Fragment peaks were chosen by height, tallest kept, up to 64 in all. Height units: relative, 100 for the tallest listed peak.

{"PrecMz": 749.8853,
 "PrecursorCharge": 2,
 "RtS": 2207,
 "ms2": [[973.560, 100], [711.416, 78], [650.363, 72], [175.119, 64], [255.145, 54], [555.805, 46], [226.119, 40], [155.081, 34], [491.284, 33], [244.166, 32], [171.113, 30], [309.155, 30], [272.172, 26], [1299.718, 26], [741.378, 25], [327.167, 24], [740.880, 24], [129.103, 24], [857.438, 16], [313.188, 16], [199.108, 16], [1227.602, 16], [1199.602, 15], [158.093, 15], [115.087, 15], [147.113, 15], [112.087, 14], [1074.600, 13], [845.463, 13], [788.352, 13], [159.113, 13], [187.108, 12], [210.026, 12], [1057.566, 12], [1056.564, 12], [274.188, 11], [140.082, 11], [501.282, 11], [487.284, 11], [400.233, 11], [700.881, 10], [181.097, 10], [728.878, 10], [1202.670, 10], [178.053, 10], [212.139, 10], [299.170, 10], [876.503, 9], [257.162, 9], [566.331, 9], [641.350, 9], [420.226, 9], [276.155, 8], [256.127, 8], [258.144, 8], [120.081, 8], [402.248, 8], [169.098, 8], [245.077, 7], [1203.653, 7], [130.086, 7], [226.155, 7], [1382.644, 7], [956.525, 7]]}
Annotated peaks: y1 +R = 175.119; y2 +P = 272.172; y4 +GA = 400.233; y5 +T = 501.282; y7 +PL = 711.416; y9^2+ +NR = 491.284; y10^2+ +E = 555.805; b2 +VS = 187.108; b7 = 788.352; b12 = 1227.602; y1-17 = 158.093; y2-17 = 255.145; b2-18 = 169.098; b3-18 = 256.127; a2 = 159.113; a12 = 1199.602; parent-18^2+ = 740.880; parent-17^2+ = 741.378; internal-GAP = 226.119; internal-TGAP = 327.167; imm(R-17) = 112.087
What it could be:
1. VSSDENRPLTGAPR (prob. 99%)
Elemental formula: C61H103N21O23
Calculated monoisotopic mass: 1497.7536 Da
Order taken from the database: V1-S2, S3-D4, N6-R7, P8-L9, G11-A12

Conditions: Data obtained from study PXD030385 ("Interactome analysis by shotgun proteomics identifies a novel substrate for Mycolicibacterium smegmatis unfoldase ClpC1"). Sample from Mycolicibacterium smegmatis MC2 155. The sample: strain: MC2155; treatment: anti-FLAG co-immunoprecipitation. The digestion used trypsin. MS instrument: Q Exactive.